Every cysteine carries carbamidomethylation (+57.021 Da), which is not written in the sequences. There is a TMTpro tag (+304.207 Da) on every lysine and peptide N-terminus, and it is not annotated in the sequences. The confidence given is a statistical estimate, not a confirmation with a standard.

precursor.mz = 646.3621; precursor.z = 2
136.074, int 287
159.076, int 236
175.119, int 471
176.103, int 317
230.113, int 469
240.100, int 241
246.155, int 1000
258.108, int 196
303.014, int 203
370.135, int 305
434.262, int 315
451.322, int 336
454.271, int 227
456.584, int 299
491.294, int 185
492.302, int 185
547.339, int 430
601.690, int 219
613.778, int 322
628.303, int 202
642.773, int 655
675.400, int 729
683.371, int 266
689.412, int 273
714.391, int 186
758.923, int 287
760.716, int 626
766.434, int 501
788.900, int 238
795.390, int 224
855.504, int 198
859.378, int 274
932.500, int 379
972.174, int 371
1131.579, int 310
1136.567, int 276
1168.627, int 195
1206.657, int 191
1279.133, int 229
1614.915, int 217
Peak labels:
175.119: y1
246.155: y2
689.412: b4
Peptide: ALEAELDAR (0.80) / ALELEQER (0.10)
Another sequence also explains some of the peaks.
Neutral mass: 1290.710 Da

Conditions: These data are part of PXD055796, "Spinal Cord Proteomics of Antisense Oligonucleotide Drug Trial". The biological material was derived from Homo sapiens. Conditions of this sample: run type: fraction series; material: spinal cord tissue; extract: high-pH reversed-phase peptide fraction; fraction: 43. enzyme=trypsin. Data were collected with HCD fragmentation on Orbitrap Astral.